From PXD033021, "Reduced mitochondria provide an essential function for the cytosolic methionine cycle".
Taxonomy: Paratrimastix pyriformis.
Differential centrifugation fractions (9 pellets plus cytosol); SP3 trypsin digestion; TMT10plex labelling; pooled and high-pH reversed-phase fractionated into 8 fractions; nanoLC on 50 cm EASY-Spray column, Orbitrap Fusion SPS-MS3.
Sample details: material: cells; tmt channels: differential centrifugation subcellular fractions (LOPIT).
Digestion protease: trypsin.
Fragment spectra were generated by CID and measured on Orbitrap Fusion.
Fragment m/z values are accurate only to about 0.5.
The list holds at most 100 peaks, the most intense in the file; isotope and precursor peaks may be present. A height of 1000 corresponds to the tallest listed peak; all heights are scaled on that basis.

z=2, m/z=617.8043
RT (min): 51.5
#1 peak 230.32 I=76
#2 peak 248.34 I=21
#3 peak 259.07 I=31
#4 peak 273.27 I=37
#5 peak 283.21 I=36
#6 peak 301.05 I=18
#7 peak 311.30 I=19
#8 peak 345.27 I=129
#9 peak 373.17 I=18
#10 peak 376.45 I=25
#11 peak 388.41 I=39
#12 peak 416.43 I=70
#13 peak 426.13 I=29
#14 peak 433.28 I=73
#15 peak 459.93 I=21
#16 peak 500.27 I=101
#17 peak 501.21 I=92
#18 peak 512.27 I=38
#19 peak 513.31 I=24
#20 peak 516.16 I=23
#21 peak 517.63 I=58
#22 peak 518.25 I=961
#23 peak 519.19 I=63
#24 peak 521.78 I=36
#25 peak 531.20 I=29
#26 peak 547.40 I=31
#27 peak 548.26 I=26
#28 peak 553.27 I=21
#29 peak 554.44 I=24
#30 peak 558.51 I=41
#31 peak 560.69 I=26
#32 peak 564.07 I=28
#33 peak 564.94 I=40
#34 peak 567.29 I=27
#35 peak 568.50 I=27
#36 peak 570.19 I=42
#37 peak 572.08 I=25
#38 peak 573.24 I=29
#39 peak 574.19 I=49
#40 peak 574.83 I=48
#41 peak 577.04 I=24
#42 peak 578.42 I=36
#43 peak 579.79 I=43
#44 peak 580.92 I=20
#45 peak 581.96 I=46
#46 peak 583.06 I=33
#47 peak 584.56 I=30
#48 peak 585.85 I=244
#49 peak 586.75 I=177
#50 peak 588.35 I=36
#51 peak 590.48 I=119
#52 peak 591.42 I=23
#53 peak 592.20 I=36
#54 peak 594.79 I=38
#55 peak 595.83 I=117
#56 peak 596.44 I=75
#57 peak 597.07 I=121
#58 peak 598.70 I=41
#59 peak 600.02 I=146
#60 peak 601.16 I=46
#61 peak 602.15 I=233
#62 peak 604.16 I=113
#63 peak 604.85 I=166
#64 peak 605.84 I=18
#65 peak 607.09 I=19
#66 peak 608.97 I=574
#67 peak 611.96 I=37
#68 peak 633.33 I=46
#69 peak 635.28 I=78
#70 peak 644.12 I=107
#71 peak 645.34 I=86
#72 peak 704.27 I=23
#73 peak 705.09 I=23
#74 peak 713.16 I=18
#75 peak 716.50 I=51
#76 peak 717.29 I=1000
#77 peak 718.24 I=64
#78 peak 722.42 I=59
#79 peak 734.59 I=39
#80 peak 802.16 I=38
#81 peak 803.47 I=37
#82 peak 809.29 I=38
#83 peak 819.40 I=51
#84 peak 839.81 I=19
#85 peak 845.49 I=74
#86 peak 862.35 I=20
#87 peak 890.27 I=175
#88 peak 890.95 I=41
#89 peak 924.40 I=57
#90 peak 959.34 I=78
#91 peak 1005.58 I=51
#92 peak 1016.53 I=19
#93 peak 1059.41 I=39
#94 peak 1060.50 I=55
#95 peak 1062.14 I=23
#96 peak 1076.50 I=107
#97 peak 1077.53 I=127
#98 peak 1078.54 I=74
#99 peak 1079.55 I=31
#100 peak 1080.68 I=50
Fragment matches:
y4 518.25
y5 633.33
y6 819.40
y7 890.27
b1 345.27
b3 602.15
b4 717.29
b6 959.34
b7 1060.50
y4-H2O 500.27
a3 574.19
p-H2O 2+ 608.97
y4 13C 519.19
b4 13C 718.24
Best hit: [TMT6plex]-DAWDQNTR
How sure: 0.99
Modified residues: a TMT 6/10/11-plex tag on the N-terminus; Precursor error: -0.0 ppm; Bonds covered: 6 of 7; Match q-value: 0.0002; From protein: Radial spoke protein 11 (PAPYR_3325, A0ABQ8UMA9); Protein positions: 20-27; Neutral mass: 1233.594 Da; Residues whose order the peaks leave open: Q5-N6